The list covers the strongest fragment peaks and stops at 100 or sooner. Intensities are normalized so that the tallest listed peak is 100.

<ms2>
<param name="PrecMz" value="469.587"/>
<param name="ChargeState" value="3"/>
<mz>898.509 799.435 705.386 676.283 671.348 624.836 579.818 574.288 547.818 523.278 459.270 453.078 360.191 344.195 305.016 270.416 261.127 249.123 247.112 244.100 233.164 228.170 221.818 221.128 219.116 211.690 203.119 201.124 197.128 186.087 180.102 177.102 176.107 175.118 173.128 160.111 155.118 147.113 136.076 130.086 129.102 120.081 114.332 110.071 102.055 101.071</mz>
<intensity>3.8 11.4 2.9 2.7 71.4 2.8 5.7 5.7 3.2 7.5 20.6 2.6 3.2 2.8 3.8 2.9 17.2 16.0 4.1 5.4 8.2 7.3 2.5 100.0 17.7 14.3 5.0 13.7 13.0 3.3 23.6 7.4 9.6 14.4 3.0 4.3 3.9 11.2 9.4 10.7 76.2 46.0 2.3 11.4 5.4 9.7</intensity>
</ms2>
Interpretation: TFIM[Oxidation]VKPDGVQR
ID confidence: confident
Also possible: none
Mods: oxidation on M4
Molecular formula: C62H103N17O18S
Theoretical neutral mass: 1405.7388 Da
Bonds covered: 8 of 11
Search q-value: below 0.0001
Protein: Nucleoside diphosphate kinase (ndk, P31103)
Protein's organism: Bacillus subtilis
Neutral mass: 1405.739 Da
Identified fragments: 101.071 -> imm(Q), 120.081 -> imm(F), 175.118 -> y1, 219.116 -> int M[Oxidation]V-CO, 221.128 -> a2, 228.170 -> int VK, 247.112 -> int M[Oxidation]V, 249.123 -> b2, 261.127 -> int IM[Oxidation], 344.195 -> b3-H2O, 360.191 -> b6-NH3++, 459.270 -> y4, 523.278 -> y9++, 547.818 -> y10-CH4SO++, 574.288 -> y5, 579.818 -> y10++, 671.348 -> y6, 799.435 -> y7, 898.509 -> y8

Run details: organism=Bacillus subtilis subsp. subtilis str. 168. Experimental condition: strain: 168. Digest: trypsin. Measurements were performed with Q Exactive as the instrument.